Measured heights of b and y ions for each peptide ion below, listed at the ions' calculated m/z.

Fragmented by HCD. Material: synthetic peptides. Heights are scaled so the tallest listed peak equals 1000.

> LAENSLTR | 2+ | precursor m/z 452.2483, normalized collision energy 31
719.368 -> I=1000 y6 | 790.405 -> I=931 y7 | 395.706 -> I=585 y7^2+ | 185.128 -> I=480 b2
590.326 -> I=413 y5 | 175.119 -> I=231 y1 | 476.283 -> I=175 y4 | 276.167 -> I=150 y2
389.251 -> I=68 y3

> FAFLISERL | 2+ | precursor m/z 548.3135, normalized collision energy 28
617.362 -> I=1000 y5 | 877.514 -> I=643 y7 | 504.278 -> I=571 y4 | 730.446 -> I=538 y6
366.181 -> I=436 b3 | 219.113 -> I=394 b2 | 948.551 -> I=179 y8 | 479.265 -> I=129 b4
439.261 -> I=69 y7^2+ | 417.246 -> I=67 y3 | 474.779 -> I=52 y8^2+ | 132.102 -> I=34 y1

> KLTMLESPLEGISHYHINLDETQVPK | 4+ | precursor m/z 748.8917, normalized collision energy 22
244.166 -> I=1000 y2 | 730.711 -> I=825 y19^3+ | 688.691 -> I=673 b18^3+ | 925.973 -> I=656 y16^2+
841.425 -> I=616 b22^3+ | 917.793 -> I=593 y24^3+ | 803.433 -> I=585 b7 | 840.921 -> I=559 y14^2+
990.495 -> I=475 y17^2+ | 617.651 -> I=402 y16^3+ | 726.386 -> I=401 b19^3+ | 650.677 -> I=383 b17^3+
450.747 -> I=355 b8^2+ | 816.410 -> I=354 y7 | 759.722 -> I=327 y20^3+ | 660.666 -> I=322 y17^3+
600.321 -> I=294 b11^2+ | 955.488 -> I=275 y25^3+ | 242.186 -> I=273 b2 | 764.728 -> I=267 b20^3+
918.969 -> I=266 b16^2+ | 612.982 -> I=264 b16^3+ | 797.405 -> I=229 y13^2+ | 571.810 -> I=223 b10^2+
1043.537 -> I=212 y9 | 884.111 -> I=211 y23^3+ | 701.383 -> I=206 y6 | 716.401 -> I=202 b6
578.814 -> I=200 y10^2+ | 343.234 -> I=187 y3 | 728.875 -> I=170 y12^2+ | 1013.570 -> I=168 b9
587.359 -> I=163 b5 | 929.494 -> I=158 y8 | 897.463 -> I=150 y15^2+ | 560.950 -> I=140 y14^3+
802.736 -> I=136 y21^3+ | 807.742 -> I=122 b21^3+ | 1199.634 -> I=122 b11 | 840.431 -> I=115 y22^3+
507.289 -> I=115 b9^2+ | 1047.037 -> I=115 y18^2+ | 474.274 -> I=106 b4 | 1095.563 -> I=100 y19^2+
656.863 -> I=97 b12^2+ | 522.272 -> I=97 y9^2+ | 402.220 -> I=85 b7^2+ | 700.379 -> I=76 b13^2+
975.511 -> I=72 b17^2+ | 768.908 -> I=70 b14^2+ | 1142.613 -> I=64 b10 | 147.113 -> I=61 y1
1139.079 -> I=57 y20^2+ | 598.644 -> I=48 y15^3+ | 1325.663 -> I=40 y23^2+ | 698.360 -> I=39 y18^3+
850.440 -> I=34 b15^2+ | 471.293 -> I=33 y4 | 647.344 -> I=27 y11^2+ | 465.251 -> I=25 y8^2+
531.939 -> I=24 y13^3+ | 358.704 -> I=21 b6^2+

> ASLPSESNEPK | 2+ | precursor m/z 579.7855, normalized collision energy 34
887.411 -> I=1000 y8 | 444.209 -> I=748 y8^2+ | 790.358 -> I=440 y7 | 244.166 -> I=228 y2
703.326 -> I=146 y6 | 574.283 -> I=115 y5 | 159.076 -> I=70 b2 | 500.751 -> I=38 y9^2+
487.251 -> I=26 y4 | 1000.495 -> I=22 y9 | 147.113 -> I=22 y1 | 373.208 -> I=17 y3
1087.527 -> I=6 y10 | 272.160 -> I=6 b3

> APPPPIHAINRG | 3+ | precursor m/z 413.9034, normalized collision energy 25
536.307 -> I=1000 y10^2+ | 487.780 -> I=442 y9^2+ | 169.097 -> I=122 b2 | 877.500 -> I=104 y8
439.254 -> I=86 y8^2+ | 584.833 -> I=74 y11^2+ | 530.305 -> I=57 y5 | 334.185 -> I=28 y6^2+
974.553 -> I=26 y9 | 667.363 -> I=26 y6 | 459.267 -> I=18 y4 | 346.183 -> I=8 y3
266.150 -> I=8 b3 | 780.448 -> I=6 y7

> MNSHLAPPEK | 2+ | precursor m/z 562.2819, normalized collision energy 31
470.261 -> I=1000 y4 | 541.298 -> I=355 y5 | 583.266 -> I=240 b5 | 147.113 -> I=229 y1
439.740 -> I=210 y8^2+ | 396.224 -> I=204 y7^2+ | 373.208 -> I=191 y3 | 496.762 -> I=184 y9^2+
878.473 -> I=164 y8 | 470.182 -> I=147 b4 | 376.181 -> I=127 b7^2+ | 246.091 -> I=117 b2
791.441 -> I=106 y7 | 992.516 -> I=84 y9 | 977.451 -> I=74 b9 | 751.356 -> I=69 b7
276.155 -> I=47 y2 | 333.123 -> I=45 b3 | 424.708 -> I=21 b8^2+ | 327.655 -> I=19 b6^2+
489.229 -> I=7 b9^2+

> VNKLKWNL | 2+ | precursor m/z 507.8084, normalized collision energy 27
458.274 -> I=1000 y7^2+ | 801.498 -> I=729 y6 | 673.403 -> I=566 y5 | 214.119 -> I=403 b2
401.253 -> I=312 y6^2+ | 560.319 -> I=311 y4 | 915.541 -> I=232 y7 | 132.102 -> I=191 y1
442.261 -> I=176 b7^2+ | 455.298 -> I=138 b4 | 246.145 -> I=129 y2 | 769.472 -> I=121 b6
432.224 -> I=104 y3 | 342.214 -> I=69 b3 | 583.393 -> I=67 b5 | 883.515 -> I=65 b7

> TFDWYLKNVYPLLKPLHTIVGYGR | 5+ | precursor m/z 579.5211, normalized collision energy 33
782.472 -> I=1000 y14^2+ | 551.294 -> I=966 y5 | 452.225 -> I=542 y4 | 1112.621 -> I=500 y10
556.814 -> I=307 y10^2+ | 664.378 -> I=291 y6 | 765.425 -> I=244 y7 | 521.984 -> I=235 y14^3+
620.862 -> I=225 y11^2+ | 249.123 -> I=193 b2 | 677.404 -> I=184 y12^2+ | 690.074 -> I=125 y18^3+
864.004 -> I=122 y15^2+ | 451.746 -> I=101 y8^2+ | 733.946 -> I=96 y13^2+ | 364.150 -> I=90 b3
1068.515 -> I=54 b8 | 395.204 -> I=54 y3 | 782.123 -> I=47 y20^3+ | 175.119 -> I=46 y1
1167.583 -> I=45 b9 | 727.768 -> I=40 y19^3+ | 891.485 -> I=31 b14^2+ | 913.538 -> I=30 y16^2+
1240.716 -> I=30 y11 | 576.338 -> I=30 y15^3+ | 1015.568 -> I=30 y9 | 970.559 -> I=28 y17^2+
508.288 -> I=27 y9^2+ | 713.293 -> I=27 b5 | 534.761 -> I=24 b8^2+ | 232.140 -> I=18 y2

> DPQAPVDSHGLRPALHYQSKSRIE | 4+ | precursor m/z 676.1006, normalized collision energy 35
764.073 -> I=1000 y20^3+ | 341.146 -> I=406 b3 | 787.752 -> I=304 y21^3+ | 412.183 -> I=291 b4
213.087 -> I=185 b2 | 660.357 -> I=184 y17^3+ | 719.405 -> I=177 y6 | 877.987 -> I=177 y15^2+
698.699 -> I=168 y18^3+ | 1047.546 -> I=163 y18^2+ | 847.463 -> I=142 y7 | 990.032 -> I=134 y17^2+
505.767 -> I=127 y8^2+ | 731.722 -> I=120 y19^3+ | 574.296 -> I=113 y9^2+ | 1010.527 -> I=108 y8
148.060 -> I=102 y1 | 946.516 -> I=97 y16^2+ | 631.346 -> I=71 y16^3+ | 504.278 -> I=60 y4
632.373 -> I=54 y5 | 1097.080 -> I=53 y19^2+ | 714.883 -> I=41 y12^2+ | 383.200 -> I=39 y9^3+
830.438 -> I=36 y22^3+ | 849.476 -> I=32 y14^2+ | 792.934 -> I=29 y13^2+ | 261.145 -> I=26 y2
417.246 -> I=22 y3 | 630.838 -> I=20 y10^2+ | 585.660 -> I=19 y15^3+ | 1147.585 -> I=19 y9
608.304 -> I=11 b6 | 424.235 -> I=7 y7^2+ | 360.206 -> I=7 y6^2+

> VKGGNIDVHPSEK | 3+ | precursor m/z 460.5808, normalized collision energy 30
460.240 -> I=1000 y4 | 811.394 -> I=376 y7 | 576.786 -> I=290 y11^2+ | 640.833 -> I=261 y12^2+
348.687 -> I=216 y6^2+ | 684.367 -> I=176 b7 | 597.299 -> I=161 y5 | 147.113 -> I=149 y1
696.367 -> I=132 y6 | 460.751 -> I=128 b9^2+ | 299.153 -> I=121 y5^2+ | 363.187 -> I=114 y3
228.171 -> I=77 b2 | 519.764 -> I=72 y9^2+ | 924.479 -> I=61 y8 | 462.743 -> I=51 y8^2+
548.275 -> I=27 y10^2+ | 406.201 -> I=25 y7^2+ | 456.257 -> I=23 b5 | 276.155 -> I=22 y2

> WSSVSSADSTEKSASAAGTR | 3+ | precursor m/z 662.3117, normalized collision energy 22
856.408 -> I=1000 y18^2+ | 763.358 -> I=692 y16^2+ | 899.924 -> I=401 y19^2+ | 274.119 -> I=249 b2
812.892 -> I=217 y17^2+ | 719.842 -> I=200 y15^2+ | 159.092 -> I=181 Imm-W | 676.326 -> I=124 y14^2+
562.294 -> I=90 y6 | 640.807 -> I=66 y13^2+ | 460.219 -> I=45 b4 | 583.294 -> I=43 y12^2+
361.151 -> I=39 b3 | 404.225 -> I=33 y4 | 333.188 -> I=26 y3 | 475.262 -> I=26 y5
712.320 -> I=24 b14^2+ | 633.331 -> I=21 y7 | 547.251 -> I=12 b5 | 539.778 -> I=10 y11^2+
905.908 -> I=8 b19^2+ | 317.169 -> I=8 y7^2+ | 791.355 -> I=8 b16^2+